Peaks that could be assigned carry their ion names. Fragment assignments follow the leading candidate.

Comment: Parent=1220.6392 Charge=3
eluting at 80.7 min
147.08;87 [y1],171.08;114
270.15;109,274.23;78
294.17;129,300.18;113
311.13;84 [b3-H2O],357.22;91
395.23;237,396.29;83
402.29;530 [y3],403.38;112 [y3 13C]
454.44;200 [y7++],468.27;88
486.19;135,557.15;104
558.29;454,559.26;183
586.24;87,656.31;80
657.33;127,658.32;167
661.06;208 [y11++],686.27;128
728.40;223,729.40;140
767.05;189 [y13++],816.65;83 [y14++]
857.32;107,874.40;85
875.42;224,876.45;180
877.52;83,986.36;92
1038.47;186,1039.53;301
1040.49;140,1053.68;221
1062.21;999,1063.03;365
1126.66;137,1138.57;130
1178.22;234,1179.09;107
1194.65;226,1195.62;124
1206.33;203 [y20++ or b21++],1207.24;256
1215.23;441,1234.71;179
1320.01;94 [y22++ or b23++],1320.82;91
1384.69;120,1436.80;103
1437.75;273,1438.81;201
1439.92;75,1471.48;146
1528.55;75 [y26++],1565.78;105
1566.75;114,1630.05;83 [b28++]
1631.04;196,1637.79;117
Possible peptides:
1) LSQYLDSSQVKPLFQFFVPDALNDRHPDVRK, 90%
Chemical formula: C167H255N45O48
Monoisotopic mass: 3658.8896 Da
Intensity explained: 17%
Cleavages seen: 7 of 30
Protein match: Stalled ribosome sensor GCN1 (GCN1, Q92616)
Residues: 1244-1274
Taxon: Homo sapiens
Measured neutral mass: 3658.896 Da

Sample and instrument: The specimen is from Homo sapiens. The sample: strain: HEK; material: cell lysate; extract: GFP-Trap immunoprecipitation, on-bead trypsin/LysC digest; time: 2 days after transfection. The enzyme used for digestion was trypsin. Instrument used: Orbitrap Fusion. Fragmentation used: HCD. Fragment m/z values are accurate only to about 0.5.